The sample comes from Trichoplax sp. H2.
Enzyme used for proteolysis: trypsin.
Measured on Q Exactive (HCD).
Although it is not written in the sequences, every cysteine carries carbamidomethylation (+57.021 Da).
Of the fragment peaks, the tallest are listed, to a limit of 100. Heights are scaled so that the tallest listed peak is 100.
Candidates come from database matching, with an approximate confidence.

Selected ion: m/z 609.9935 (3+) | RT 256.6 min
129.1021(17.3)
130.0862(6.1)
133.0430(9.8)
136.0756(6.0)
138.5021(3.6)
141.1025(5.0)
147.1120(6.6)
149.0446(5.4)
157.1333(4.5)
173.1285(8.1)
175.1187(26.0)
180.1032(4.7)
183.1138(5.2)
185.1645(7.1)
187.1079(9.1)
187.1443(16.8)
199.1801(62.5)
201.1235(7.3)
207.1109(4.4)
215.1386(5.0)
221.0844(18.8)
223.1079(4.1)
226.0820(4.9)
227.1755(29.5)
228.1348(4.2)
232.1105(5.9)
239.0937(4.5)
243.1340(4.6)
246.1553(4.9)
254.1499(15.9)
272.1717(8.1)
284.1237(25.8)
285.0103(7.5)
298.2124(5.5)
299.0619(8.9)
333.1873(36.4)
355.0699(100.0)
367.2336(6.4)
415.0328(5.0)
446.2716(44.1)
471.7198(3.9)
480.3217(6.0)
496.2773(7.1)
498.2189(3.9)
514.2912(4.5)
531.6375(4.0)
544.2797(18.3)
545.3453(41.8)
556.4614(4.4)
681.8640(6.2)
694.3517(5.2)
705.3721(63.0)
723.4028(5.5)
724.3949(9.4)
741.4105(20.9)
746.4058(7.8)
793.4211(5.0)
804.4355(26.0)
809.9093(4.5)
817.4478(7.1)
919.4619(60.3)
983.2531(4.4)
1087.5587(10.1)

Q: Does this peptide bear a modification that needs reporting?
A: No, none to report.

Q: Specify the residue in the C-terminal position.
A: Arginine, symbol R.

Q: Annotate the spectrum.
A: 705.3721 = y6, 199.1801 = a2, 919.4619 = y8, 446.2716 = y4, 545.3453 = y5, 333.1873 = y3, 227.1755 = b2, 804.4355 = y7, 175.1187 = y1, 284.1237 = int PAD, 741.4105 = b7, 544.2797 = y10++, 1087.5587 = y10, 133.0430 = immonium C(cam), 724.3949 = b7-NH3, 173.1285 = int SI-CO, 201.1235 = int SI, 367.2336 = b4-H2O, 480.3217 = b5-H2O, 298.2124 = b3, 723.4028 = b7-H2O, 183.1138 = int SI-H2O, 215.1386 = int IE-CO, 246.1553 = y2, 243.1340 = int IE

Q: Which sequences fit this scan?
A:
  IIASIENPADVCVLSAR 99%

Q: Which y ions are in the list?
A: y1, y2, y3, y4, y5, y6, y7, y8 and y10.

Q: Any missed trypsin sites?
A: Zero missed sites.

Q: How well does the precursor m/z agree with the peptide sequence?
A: Referenced to the computed m/z of 609.9926, the error is +1.4 ppm.